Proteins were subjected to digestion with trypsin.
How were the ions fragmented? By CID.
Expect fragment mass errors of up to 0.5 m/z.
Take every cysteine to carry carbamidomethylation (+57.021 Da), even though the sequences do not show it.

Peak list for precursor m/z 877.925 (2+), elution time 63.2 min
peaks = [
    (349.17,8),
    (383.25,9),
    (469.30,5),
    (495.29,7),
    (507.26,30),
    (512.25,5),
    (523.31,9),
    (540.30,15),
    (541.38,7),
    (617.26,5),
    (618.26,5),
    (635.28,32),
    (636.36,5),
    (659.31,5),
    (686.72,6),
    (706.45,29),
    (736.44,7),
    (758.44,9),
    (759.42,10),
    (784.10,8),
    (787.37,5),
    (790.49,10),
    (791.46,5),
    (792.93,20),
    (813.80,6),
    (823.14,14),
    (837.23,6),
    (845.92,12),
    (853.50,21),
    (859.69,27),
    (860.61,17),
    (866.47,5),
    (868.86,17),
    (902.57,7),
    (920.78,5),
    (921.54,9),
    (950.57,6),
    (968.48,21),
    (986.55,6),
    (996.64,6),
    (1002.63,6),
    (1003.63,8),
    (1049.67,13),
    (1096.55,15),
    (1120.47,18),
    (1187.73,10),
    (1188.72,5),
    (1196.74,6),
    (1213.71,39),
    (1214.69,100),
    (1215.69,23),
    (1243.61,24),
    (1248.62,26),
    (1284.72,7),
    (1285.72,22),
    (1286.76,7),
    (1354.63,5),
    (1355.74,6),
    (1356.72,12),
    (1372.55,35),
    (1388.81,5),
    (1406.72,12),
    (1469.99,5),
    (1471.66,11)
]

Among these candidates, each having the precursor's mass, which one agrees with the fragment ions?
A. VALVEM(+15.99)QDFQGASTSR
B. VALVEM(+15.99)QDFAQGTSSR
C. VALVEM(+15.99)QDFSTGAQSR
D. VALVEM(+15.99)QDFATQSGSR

Answer: B
For the b and y ions, the match counts are 16 for A, 22 for B, 16 for C and 18 for D.

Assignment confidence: 99%
Labelled peaks:
y3+ 349.17
b4+ 383.25
b5-NH3+ 495.29
y5+ 507.26
b5+ 512.25
y6-H2O+ 617.26
y6-NH3+ 618.26
y6+ 635.28
y6+ iso1 636.36
b6+ 659.31
y7+ 706.45
y13++ 736.44
a7+ 759.42
b7+ 787.37
y14++ 792.93
y8+ 853.50
prec-H2O++ 868.86
b8+ 902.57
y9-H2O+ 950.57
y9+ 968.48
b9+ 1049.67
y10+ 1096.55
b10+ 1120.47
y11+ 1243.61
b11+ 1248.62
y12-H2O+ 1354.63
y12+ 1372.55
b13-H2O+ 1388.81
b13+ 1406.72
y13+ 1471.66